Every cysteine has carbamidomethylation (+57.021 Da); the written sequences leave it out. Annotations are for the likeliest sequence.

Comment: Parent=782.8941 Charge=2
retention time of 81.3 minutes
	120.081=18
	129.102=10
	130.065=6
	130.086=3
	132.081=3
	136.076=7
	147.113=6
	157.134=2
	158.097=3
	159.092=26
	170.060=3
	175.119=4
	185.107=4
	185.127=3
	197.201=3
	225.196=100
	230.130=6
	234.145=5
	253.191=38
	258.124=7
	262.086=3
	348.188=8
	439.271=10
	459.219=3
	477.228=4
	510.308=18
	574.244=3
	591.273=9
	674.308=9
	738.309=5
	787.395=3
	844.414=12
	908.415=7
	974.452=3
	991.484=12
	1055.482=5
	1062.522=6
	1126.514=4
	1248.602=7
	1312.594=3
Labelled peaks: y1 +K 147.113 | y2 +S 234.145 | y3 +N 348.188 | y4 +E 477.228 | y5 +N 591.273 | y6 +M(ox) 738.309 | y8 +GL 908.415 | y9 +F 1055.482 | y10 +A 1126.514 | y11 +W 1312.594 | b2 +(+26)-LI 253.191 | b3 +W 439.271 | b4 +A 510.308 | y1-H2O 129.102 | y1-NH3 130.086 | y4-H2O 459.219 | y5-NH3 574.244 | y6-CH4SO 674.308 | y7-CH4SO 787.395 | y8-CH4SO 844.414 | y9-CH4SO 991.484 | y10-CH4SO 1062.522 | y11-CH4SO 1248.602 | a2 225.196 | int WA-CO 230.130 | int WA 258.124 | int M(ox)N 262.086 | immonium F 120.081 | immonium W 159.092
Assignment: (+26)-LIWAFGLM(ox)NENSK (high, 90%)
PTMs: an acetaldehyde adduct on the N-terminus and oxidation on M8 | Calculated mass: 1563.7756 Da | Mass error: -1.2 ppm | Share of listed intensity explained: 90% | Backbone bonds with an ion: 10 of 12 | Source protein: Peptide ABC transporter, peptide-binding protein OppA (oppA, Q73NT1) | Position in protein: 61-73 | Species: Treponema denticola | Residues whose order the peaks leave open: L1-I2, G6-L7

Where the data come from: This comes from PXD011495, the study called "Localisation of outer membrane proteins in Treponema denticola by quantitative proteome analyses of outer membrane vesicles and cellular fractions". Sample organism: Treponema denticola ATCC 35405. enzyme=trypsin. Instrument: Q Exactive.